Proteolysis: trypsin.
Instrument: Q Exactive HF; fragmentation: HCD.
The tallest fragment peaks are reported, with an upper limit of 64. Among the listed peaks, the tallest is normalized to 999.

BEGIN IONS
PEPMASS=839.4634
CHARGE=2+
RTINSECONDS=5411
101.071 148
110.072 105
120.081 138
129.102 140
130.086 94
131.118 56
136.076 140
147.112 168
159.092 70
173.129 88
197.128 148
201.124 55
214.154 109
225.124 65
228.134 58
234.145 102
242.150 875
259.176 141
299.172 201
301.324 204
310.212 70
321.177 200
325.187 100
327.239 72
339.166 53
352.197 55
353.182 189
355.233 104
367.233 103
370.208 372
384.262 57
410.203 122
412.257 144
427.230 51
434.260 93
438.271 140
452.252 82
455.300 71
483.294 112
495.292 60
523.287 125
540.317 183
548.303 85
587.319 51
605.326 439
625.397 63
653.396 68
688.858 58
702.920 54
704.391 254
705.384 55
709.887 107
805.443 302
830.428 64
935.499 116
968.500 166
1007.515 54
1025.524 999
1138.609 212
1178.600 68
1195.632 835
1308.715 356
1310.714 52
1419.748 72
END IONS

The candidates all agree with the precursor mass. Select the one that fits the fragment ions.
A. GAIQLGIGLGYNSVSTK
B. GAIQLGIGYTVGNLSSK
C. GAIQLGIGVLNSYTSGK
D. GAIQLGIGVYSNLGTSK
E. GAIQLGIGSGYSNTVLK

The answer is B. Matches among the b and y ions: 12 for A, 18 for B, 11 for C, 12 for D and 11 for E.

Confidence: 0.99
Fragment assignments: 101.071 [a2+], 129.102 [y1-H2O+], 130.086 [y1-NH3+], 136.076 [immonium Y], 147.112 [y1+], 173.129 [TV-CO internal], 201.124 [TV internal], 214.154 [a3+], 228.134 [NL internal], 234.145 [y2+], 242.150 [b3+], 299.172 [QLG internal], 321.177 [y3+], 352.197 [b4-H2O+], 353.182 [b4-NH3+], 355.233 [IQL internal], 370.208 [b4+], 412.257 [IQLG internal], 434.260 [y4+], 455.300 [a5+], 483.294 [b5+], 523.287 [b6-NH3+], 540.317 [b6+], 548.303 [y5+], 587.319 [y6-H2O+], 605.326 [y6+], 653.396 [b7+], 704.391 [y7+], 709.887 [y14-H2O++], 805.443 [y8+], 968.500 [y9+], 1007.515 [y10-H2O+], 1025.524 [y10+], 1138.609 [y11+], 1178.600 [y12-NH3+], 1195.632 [y12+], 1308.715 [y13+], 1419.748 [y14-NH3+]